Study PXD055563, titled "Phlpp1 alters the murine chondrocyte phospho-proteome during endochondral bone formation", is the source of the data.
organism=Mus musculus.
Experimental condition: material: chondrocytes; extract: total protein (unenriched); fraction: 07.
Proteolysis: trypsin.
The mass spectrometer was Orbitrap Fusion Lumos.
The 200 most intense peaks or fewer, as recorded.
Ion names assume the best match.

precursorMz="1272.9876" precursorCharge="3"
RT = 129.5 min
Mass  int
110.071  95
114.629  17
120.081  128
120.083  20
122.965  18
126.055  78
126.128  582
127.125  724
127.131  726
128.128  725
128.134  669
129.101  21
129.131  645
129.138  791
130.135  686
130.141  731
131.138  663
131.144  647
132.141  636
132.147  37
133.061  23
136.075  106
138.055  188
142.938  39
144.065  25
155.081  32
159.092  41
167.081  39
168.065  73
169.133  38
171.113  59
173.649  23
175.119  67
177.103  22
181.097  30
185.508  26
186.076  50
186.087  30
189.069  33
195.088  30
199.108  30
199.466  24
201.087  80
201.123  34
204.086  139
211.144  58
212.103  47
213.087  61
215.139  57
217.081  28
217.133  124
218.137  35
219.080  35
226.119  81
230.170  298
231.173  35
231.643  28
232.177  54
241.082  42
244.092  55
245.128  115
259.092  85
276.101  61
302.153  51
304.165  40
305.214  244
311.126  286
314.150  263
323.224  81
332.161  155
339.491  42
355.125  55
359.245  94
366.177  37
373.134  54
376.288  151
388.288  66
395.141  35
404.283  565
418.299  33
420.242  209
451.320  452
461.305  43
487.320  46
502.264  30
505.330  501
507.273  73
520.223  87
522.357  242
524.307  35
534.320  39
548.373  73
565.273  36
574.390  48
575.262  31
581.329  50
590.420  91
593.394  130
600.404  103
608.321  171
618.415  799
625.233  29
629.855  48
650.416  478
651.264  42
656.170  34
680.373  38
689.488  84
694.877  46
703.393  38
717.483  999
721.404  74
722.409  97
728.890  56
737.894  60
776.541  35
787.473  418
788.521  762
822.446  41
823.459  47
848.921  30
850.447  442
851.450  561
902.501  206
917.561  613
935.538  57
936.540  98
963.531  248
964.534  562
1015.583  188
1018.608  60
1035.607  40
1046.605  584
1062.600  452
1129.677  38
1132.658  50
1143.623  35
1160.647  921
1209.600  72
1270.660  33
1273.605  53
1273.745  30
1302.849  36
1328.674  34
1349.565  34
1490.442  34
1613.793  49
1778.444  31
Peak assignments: 451.320 is y_1 +K[+304.2071], 522.357 is y_2 +A, 593.394 is y_3 +A, 650.416 is y_4 +G, 787.473 is y_5 +H, 902.501 is y_6 +D, 1015.583 is y_7 +L, 404.283 is b_1 +[+304.2071]-V, 505.330 is b_2 +T, 618.415 is b_3 +L, 717.483 is b_4 +V, 788.521 is b_5 +A, 917.561 is b_6 +E, 1046.605 is b_7 +E, 1160.647 is b_8 +N, 629.855 is y_9-NH3++, 487.320 is b_2-H2O, 600.404 is b_3-H2O, 1143.623 is b_8-NH3, 376.288 is a_1, 590.420 is a_3, 689.488 is a_4, 1018.608 is a_7, 1132.658 is a_8, 171.113 is int. VA, 189.069 is int. MG, 195.088 is int. HG, 201.087 is int. AE, 201.123 is int. LS, 212.103 is int. NP, 215.139 is int. TL, 217.081 is int. SE, 217.133 is int. PF-CO, 219.080 is int. SM, 241.082 is int. EE-H2O, 244.092 is int. EN, 245.128 is int. PF, 259.092 is int. EE, 276.101 is int. SMG, 302.153 is int. GML, 314.150 is int. PFS-H2O, 332.161 is int. PFS, 355.125 is int. EEN-H2O, 366.177 is int. LDH, 373.134 is int. EEN, 520.223 is int. PFSMG, 651.264 is int. PFSMGM, 110.071 is imm. H, 120.081 is imm. F, 305.214 is whole tag, 126.128 is reporter, 127.125 is reporter, 127.131 is reporter, 128.128 is reporter, 128.134 is reporter, 129.131 is reporter, 129.138 is reporter, 130.135 is reporter, 130.141 is reporter, 131.138 is reporter, 131.144 is reporter, 132.141 is reporter, 132.147 is reporter, 218.137 is int. PF-CO iso1
Best match: [+304.2071]-VTLVAEENPFSMGMLLSEEC[+57.0215]FILDHGAAK[+304.2071]
Probability: 99%
Modifications: a TMTpro tag on the N-terminus, carbamidomethylation on C20 and a TMTpro tag on K29; Molecular formula: C157[13C]14H272N36[15N]4O51S3; Mass error: -0.6 ppm; Explained intensity: 73%; Bonds covered: 15 of 28; Protein match: Scinderin (Scin, Q60604); Position in protein: 263-291; Taxon: Mus musculus; Residues the ladder does not order: P9-I22